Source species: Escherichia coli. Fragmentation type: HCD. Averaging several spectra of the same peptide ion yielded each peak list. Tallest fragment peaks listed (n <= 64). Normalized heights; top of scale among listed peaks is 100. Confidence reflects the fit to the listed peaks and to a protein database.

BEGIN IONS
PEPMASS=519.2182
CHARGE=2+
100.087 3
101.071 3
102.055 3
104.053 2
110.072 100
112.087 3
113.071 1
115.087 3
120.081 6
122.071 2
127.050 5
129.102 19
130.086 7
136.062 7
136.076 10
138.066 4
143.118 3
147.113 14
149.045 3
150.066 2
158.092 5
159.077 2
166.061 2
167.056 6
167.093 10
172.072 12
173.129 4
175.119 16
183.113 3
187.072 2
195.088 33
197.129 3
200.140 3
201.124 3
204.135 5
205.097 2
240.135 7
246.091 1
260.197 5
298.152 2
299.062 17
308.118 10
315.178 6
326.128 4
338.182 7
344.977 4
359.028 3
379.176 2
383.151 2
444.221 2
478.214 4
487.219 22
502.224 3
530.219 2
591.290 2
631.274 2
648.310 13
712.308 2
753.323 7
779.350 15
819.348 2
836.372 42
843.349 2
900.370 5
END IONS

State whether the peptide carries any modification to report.
Yes, it bears oxidation on M8.

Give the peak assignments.
175.119,y1 +R
379.176,y3 +GM[+15.9949]
712.308,y6 +GFE
843.349,y7 +M
900.370,y8 +G
195.088,b2 +HG
326.128,b3 +M
383.151,b4 +G
530.219,b5 +F
158.092,y1-NH3
315.178,y3-CH4SO
444.221,y4-CH4SO
591.290,y5-CH4SO
648.310,y6-CH4SO
779.350,y7-CH4SO
836.372,y8-CH4SO
308.118,b3-H2O
167.093,a2
502.224,a5
487.219,p-CH4SO^2
159.077,int(EG-CO)
187.072,int(EG)
205.097,int(GF)
246.091,int(GMG)
102.055,immonium E
104.053,immonium M
110.072,immonium H
112.087,immonium R-NH3
120.081,immonium F

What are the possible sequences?
HGMGFEGM[+15.9949]R, high, 99%

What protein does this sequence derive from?
NADP-specific glutamate dehydrogenase (gdhA, P00370), residues 226 to 234.